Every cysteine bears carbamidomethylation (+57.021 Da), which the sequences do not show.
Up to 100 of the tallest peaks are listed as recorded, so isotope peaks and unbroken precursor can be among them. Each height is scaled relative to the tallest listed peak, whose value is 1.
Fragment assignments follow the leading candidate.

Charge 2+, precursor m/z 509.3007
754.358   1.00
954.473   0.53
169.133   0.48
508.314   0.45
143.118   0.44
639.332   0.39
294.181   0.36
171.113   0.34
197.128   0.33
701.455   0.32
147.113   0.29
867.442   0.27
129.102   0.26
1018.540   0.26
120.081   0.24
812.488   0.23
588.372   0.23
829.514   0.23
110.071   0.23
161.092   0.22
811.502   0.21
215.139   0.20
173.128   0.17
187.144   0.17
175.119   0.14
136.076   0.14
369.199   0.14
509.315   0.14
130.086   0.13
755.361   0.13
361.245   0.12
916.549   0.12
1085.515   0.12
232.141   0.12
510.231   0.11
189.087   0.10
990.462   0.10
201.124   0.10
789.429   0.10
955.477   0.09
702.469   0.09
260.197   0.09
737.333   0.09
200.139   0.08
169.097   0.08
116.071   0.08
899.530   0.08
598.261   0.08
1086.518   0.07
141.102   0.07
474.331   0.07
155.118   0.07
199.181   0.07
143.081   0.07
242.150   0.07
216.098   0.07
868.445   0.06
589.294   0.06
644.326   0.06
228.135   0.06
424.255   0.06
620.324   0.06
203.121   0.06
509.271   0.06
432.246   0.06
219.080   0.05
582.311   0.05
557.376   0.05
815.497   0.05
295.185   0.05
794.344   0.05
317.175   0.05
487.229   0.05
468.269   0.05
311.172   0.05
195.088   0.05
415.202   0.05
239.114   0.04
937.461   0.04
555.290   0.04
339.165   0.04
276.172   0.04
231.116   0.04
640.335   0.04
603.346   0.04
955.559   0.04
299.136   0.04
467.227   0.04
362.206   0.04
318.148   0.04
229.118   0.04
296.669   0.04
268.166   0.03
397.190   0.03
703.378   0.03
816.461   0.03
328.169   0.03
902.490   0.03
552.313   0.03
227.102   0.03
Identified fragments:
701.46  y6
147.11  y1
129.10  y1-H2O
812.49  y7-NH3
588.37  y5
829.51  y7
161.09  a2
811.50  y7-H2O
130.09  y1-NH3
361.25  y3
916.55  y8
189.09  b2
260.20  y2
474.33  y4
299.14  b3-H2O
Candidates:
  TSQLNLTLK [0.99]
Molecular formula: C44H80N12O15
Error: +0.2 ppm
Backbone bonds with an ion: 8 of 8
Observed mass: 1016.587 Da
Residues whose order the peaks leave open: none

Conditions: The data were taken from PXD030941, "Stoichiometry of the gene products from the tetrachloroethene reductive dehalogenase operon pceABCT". The digest was prepared with trypsin. Note that the instrument was Orbitrap Exploris 480.